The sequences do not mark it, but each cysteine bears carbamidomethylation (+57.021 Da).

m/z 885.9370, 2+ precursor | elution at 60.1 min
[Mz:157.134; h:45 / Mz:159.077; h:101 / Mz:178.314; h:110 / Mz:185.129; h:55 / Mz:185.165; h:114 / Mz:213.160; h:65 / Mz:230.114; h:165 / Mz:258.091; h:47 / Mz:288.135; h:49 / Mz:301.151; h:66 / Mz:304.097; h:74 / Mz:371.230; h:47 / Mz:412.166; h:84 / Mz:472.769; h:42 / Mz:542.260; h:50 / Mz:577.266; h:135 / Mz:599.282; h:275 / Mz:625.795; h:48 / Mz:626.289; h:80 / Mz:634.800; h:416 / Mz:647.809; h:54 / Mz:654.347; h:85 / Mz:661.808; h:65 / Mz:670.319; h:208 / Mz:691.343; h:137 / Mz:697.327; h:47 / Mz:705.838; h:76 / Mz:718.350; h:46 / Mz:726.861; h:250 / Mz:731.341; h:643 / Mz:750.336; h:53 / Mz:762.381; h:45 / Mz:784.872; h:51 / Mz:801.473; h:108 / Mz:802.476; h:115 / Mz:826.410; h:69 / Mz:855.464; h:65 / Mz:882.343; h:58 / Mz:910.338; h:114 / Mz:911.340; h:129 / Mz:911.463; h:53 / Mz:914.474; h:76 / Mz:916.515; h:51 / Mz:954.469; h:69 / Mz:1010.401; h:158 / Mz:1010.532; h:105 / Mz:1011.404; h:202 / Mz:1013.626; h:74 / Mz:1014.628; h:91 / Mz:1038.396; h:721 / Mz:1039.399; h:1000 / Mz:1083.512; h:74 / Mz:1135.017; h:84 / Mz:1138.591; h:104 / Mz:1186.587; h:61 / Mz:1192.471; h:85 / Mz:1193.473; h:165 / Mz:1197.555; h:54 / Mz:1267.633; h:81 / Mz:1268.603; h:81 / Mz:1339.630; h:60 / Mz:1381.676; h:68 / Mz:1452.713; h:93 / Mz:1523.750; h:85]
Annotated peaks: 185.129 b2+ +LA | 911.463 b8+ | 1010.532 b9+ +V | 1138.591 b10+ +Q | 1267.633 b11+ +E | 1381.676 b12+ +N | 691.343 b12++ | 1452.713 b13+ +A | 726.861 b13++ | 1523.750 b14+ +A | 762.381 b14++ | 826.410 b16++ +AG | 159.077 y2-H2O+ | 230.114 y3-H2O+ | 301.151 y4-H2O+ | 784.872 y15-H2O++ | 718.350 b13-NH3++ | 157.134 a2+
Call: LAPSYIHEVQENAAAGT - very high, 99%
Modifications: none; Formula: C77H119N21O27; Precursor error: +0.6 ppm; Matched intensity: 20%; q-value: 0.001; Organism: Homo sapiens; Specificity: one end was not made by the enzyme; Residues the ladder does not order: L1-A2, P3-E8, A15-G16

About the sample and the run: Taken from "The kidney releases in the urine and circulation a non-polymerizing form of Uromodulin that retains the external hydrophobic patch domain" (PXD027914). Organism of origin: Homo sapiens. The sample: method: Orbitrap Fusion Lumos, chymotrypsin digest, EThcD. Digested with chymotrypsin. Fragmented by HCD.